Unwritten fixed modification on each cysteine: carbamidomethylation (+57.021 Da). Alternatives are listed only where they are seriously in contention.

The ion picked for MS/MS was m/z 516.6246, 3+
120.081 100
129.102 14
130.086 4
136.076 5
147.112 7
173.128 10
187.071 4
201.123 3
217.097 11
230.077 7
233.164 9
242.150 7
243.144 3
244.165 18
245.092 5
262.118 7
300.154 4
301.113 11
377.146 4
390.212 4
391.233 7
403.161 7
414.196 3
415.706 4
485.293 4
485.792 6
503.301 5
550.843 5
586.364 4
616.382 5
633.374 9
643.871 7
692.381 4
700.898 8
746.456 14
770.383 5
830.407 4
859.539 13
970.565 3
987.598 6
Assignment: FNDALQIINKFPK
Reliability: very strong
Also possible: n/a
Modifications: none | Molecular formula: C73H114N18O19 | Error: +0.8 ppm | Share of listed intensity explained: 81% | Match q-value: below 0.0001 | Neutral mass: 1546.852 Da | Stretches of unproven order: N9-K10
Ion assignments:
120.081 100 immonium F
129.102 14 y1-H2O
130.086 4 y1-NH3
136.076 5 none
147.112 7 y1
173.128 10 none
187.071 4 int. DA
201.123 3 none
217.097 11 none
230.077 7 int. ND
233.164 9 none
242.150 7 int. LQ
243.144 3 int. NK
244.165 18 y2
245.092 5 b2-NH3
262.118 7 b2
300.154 4 int. DAL
301.113 11 int. NDA
377.146 4 b3
390.212 4 int. NKF
391.233 7 y3
403.161 7 none
414.196 3 int. NDAL
415.706 4 none
485.293 4 none
485.792 6 y8-NH3++
503.301 5 int. INKF
550.843 5 y9++
586.364 4 y10++
616.382 5 none
633.374 9 y5
643.871 7 y11++
692.381 4 b12-H2O++
700.898 8 y12++
746.456 14 y6
770.383 5 none
830.407 4 none
859.539 13 y7
970.565 3 y8-NH3
987.598 6 y8

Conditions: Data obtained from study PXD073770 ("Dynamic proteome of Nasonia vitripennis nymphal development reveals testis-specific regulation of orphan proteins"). Material from Nasonia vitripennis was analysed. Enzyme: trypsin. What were the spectra measured on? Q Exactive HF.